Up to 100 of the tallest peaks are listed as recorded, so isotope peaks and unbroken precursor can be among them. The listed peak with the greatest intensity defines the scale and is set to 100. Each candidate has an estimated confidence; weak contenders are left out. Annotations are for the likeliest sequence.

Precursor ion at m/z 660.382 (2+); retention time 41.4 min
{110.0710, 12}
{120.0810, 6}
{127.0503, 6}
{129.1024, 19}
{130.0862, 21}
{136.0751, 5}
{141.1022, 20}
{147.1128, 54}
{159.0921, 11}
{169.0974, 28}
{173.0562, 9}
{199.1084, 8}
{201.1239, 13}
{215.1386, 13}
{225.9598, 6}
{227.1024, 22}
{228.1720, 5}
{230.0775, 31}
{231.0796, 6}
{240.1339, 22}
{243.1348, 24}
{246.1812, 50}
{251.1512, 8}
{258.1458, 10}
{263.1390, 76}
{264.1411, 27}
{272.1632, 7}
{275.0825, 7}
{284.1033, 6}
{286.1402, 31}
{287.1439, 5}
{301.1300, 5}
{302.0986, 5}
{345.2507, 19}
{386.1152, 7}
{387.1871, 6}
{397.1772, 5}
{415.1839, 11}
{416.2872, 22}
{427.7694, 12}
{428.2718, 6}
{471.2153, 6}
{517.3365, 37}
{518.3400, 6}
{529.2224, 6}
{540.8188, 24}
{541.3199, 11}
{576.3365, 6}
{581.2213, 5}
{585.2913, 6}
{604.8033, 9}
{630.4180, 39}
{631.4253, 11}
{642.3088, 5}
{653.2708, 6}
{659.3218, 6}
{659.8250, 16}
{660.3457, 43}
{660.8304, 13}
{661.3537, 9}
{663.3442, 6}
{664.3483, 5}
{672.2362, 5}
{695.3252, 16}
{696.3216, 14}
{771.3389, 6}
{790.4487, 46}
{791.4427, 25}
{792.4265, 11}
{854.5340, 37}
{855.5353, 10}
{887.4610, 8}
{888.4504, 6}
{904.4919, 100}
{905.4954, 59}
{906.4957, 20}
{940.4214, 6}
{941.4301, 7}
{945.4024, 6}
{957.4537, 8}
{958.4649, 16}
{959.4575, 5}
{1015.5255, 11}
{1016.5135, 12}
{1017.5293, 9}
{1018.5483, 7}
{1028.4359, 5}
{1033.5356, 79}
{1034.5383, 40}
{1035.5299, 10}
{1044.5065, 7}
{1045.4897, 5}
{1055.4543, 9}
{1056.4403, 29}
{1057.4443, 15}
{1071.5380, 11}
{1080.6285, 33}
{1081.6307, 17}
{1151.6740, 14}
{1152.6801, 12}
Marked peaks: y1 147.1128; y2 246.1812; y8 854.5340; y8++ 427.7694; y10 1080.6285; y10++ 540.8188; y11 1151.6740; y11++ 576.3365; b2 169.0974; b3 240.1339; y1-H2O 129.1024; y1-NH3 130.0862; y2-H2O 228.1720; a2 141.1022; y8++ isotope 428.2718; y10++ isotope 541.3199; y8 isotope 855.5353; y10 isotope 1081.6307; y11 isotope 1152.6801
Interpretation: APAPEPVLAVEVK
Match confidence: near certain, 98%
Close rivals: none close
Modified residues: none
Formula: C61H102N14O18
Explained intensity: 24%
Precursor neutral mass: 1318.749 Da
Order taken from the database: A1-P2, P4-E5, P6-E11

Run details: The sample analysed here came from Scophthalmus maximus. Experimental condition: material: liver lipid droplets; time: 48 hours post-injection; treatment: PBS injection (control). The peptides come from proteins digested with trypsin. Fragmentation was carried out by HCD, with Q Exactive HF as the instrument.